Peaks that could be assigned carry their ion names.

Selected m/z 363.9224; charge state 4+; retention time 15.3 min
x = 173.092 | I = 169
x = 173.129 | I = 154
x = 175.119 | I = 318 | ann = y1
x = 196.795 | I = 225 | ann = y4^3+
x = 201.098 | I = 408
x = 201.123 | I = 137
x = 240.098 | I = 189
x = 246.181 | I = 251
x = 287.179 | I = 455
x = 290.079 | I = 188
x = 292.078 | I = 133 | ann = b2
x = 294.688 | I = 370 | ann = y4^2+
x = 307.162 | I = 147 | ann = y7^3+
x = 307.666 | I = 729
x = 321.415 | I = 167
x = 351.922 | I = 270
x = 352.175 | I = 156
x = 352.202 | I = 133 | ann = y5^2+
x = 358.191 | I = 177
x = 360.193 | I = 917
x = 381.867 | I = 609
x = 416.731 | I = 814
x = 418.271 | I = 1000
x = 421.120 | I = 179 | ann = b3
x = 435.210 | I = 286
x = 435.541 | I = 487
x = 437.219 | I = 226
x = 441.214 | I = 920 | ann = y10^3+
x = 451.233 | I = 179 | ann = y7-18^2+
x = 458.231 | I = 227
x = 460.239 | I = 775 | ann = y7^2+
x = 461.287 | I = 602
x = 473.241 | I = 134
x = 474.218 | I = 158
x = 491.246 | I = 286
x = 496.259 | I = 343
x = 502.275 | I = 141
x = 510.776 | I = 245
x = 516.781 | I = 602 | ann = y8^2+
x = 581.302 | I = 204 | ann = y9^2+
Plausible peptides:
1. MC[Carbamidomethyl]ELSEDTRRR 0.99
PTMs: carbamidomethylation on C2
Chemical formula: C55H97N21O21S2
Theoretical neutral mass: 1451.6609 Da
Matched intensity: 30%
Bond coverage: 7 of 10

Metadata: Note that fragmentation was by HCD. Material: synthetic peptides.